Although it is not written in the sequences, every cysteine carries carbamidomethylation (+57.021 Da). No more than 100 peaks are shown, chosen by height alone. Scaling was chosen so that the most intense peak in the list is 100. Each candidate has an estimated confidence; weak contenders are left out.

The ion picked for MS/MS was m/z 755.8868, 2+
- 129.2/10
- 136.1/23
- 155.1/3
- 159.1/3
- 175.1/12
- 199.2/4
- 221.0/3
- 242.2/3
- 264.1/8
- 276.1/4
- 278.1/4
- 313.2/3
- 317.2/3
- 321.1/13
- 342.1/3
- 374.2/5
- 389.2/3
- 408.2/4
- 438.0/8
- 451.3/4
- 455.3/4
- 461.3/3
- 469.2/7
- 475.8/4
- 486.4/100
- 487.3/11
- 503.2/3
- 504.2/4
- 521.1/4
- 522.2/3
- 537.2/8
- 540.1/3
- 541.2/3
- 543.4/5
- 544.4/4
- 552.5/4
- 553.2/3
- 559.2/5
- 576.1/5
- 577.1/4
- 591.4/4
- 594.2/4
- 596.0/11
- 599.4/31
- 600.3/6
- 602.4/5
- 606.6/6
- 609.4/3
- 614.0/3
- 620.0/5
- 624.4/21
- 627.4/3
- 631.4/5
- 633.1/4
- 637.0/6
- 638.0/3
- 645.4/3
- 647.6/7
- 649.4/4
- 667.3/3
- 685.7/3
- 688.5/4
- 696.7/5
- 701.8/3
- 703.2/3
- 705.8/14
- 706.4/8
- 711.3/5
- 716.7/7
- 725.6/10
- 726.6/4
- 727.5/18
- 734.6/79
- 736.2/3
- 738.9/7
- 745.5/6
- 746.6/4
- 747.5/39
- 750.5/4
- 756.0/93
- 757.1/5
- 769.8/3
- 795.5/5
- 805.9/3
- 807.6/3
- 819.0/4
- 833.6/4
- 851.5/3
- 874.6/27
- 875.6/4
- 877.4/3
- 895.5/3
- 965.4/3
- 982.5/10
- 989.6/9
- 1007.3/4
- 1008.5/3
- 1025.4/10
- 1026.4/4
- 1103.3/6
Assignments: 136.1 is immonium Y, 175.1 is y1, 264.1 is b2, 276.1 is y2, 321.1 is b3, 389.2 is y3, 408.2 is b4, 469.2 is y4-NH3, 486.4 is y4, 487.3 is y4 13C, 504.2 is b5-H2O, 522.2 is b5, 596.0 is y10²⁺, 599.4 is y5, 600.3 is y5 13C, 624.4 is y11²⁺, 705.8 is y12²⁺, 727.5 is y6, 874.6 is y7, 875.6 is y7 13C, 989.6 is y8, 1025.4 is b9, 1026.4 is b9 13C
Best match: (+43.01)-GYGSNDFKIPLTR - good, 85%
PTMs: carbamylation on the N-terminus | Molecular formula: C67H103N19O21 | Bonds covered: 12 of 12 | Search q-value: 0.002 | Protein: Xanthine dehydrogenase family protein subunit M (N4G62_02775, A0ABU5LM05) | Location: 301-313 | Neutral mass: 1509.759 Da

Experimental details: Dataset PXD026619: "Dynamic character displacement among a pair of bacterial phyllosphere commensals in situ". Species in the dataset: Rhizobium sp. Leaf68 and Sphingomonas sp. Leaf257. Proteolysis was carried out with trypsin. MS instrument: Orbitrap Fusion | fragmentation: HCD. MS2 resolution: low (0.5 m/z tolerance).